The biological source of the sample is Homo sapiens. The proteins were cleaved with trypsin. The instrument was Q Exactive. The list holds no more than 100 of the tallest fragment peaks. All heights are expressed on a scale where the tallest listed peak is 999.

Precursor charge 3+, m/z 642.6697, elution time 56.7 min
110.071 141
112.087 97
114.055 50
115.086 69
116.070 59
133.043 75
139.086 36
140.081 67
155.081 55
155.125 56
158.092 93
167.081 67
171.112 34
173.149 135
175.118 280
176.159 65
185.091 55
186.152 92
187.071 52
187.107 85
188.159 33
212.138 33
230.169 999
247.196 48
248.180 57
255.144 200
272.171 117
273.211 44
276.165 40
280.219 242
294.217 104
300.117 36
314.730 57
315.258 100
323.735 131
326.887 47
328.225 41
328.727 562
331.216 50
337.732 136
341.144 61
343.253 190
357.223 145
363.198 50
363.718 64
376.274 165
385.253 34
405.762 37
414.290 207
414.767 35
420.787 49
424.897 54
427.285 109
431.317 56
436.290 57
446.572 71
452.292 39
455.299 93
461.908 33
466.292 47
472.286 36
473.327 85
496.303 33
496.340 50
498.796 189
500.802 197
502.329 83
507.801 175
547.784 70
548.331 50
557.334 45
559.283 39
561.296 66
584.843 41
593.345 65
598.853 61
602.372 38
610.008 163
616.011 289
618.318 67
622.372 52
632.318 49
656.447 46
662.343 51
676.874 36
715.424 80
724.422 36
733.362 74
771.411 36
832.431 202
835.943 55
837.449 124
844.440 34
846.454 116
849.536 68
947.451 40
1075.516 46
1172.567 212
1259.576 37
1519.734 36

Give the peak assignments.
y1 +R 175.12; y2 +P 272.17; y3 +L 385.25; y4 +S 472.29; y5 +C(+57.02) 632.32; y6 +T 733.36; y7 +V 832.43; y8 +D 947.45; y10 +GA 1075.52; y11 +P 1172.57; b1++ +(+229.16)-K(+229.16) 294.22; b6++ 547.78; y1-NH3 158.09; y2-NH3 255.14; b2-H3PO4 656.45; b2-H3PO4++ 328.73; b4-H3PO4++ 405.76; b6-H3PO4++ 498.80; b7-H3PO4++ 548.33; b8-H3PO4++ 598.85; p-H3PO4+++ 610.01; int PGAD 341.14; imm R-NH3 112.09; imm C(cam) 133.04; intact tag 230.17

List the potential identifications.
(+229.16)-K(+229.16)S(+79.97)PGADVTC(+57.02)SLPR [confident, 99%]

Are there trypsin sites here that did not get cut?
Yes, 1: after K1.

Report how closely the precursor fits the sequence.
The mass error is +1.3 ppm, as the calculated m/z is 642.6689.

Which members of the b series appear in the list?
b1 and b6.

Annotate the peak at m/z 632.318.
The identity of the m/z 632.318 peak is y5: the last 5 residues (CSLPR), charge 1+.